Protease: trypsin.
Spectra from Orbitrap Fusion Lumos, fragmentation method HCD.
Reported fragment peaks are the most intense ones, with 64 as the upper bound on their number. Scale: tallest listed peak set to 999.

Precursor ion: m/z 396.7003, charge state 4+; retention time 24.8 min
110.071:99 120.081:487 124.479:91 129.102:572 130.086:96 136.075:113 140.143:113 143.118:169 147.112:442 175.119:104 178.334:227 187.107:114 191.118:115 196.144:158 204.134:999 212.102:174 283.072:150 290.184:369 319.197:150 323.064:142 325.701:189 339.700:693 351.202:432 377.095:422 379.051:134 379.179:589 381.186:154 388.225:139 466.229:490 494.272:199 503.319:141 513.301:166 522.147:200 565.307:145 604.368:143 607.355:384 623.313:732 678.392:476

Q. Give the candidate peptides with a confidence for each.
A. KDHLIAPNDNDFGK - almost certain, 99%

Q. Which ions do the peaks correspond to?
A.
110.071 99 H immonium
120.081 487 F immonium
124.479 91 ?
129.102 572 y(1)-H2O
130.086 96 y(1)-NH3
136.075 113 ?
140.143 113 ?
143.118 169 ?
147.112 442 y(1)
175.119 104 ?
178.334 227 ?
187.107 114 y(2)-NH3
191.118 115 ?
196.144 158 ?
204.134 999 y(2)
212.102 174 int PN
283.072 150 ?
290.184 369 ?
319.197 150 ?
323.064 142 ?
325.701 189 ?
339.700 693 b(6)^2
351.202 432 y(3)
377.095 422 ?
379.051 134 ?
379.179 589 ?
381.186 154 b(3)
388.225 139 b(7)^2
466.229 490 y(4)
494.272 199 b(4)
503.319 141 ?
513.301 166 ?
522.147 200 ?
565.307 145 ?
604.368 143 ?
607.355 384 b(5)
623.313 732 ?
678.392 476 b(6)

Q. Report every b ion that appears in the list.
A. b3, b4, b5, b6 and b7.

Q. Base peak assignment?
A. m/z 204.134 is due to y(2), that is, the last 2 residues (GK), charge 1+.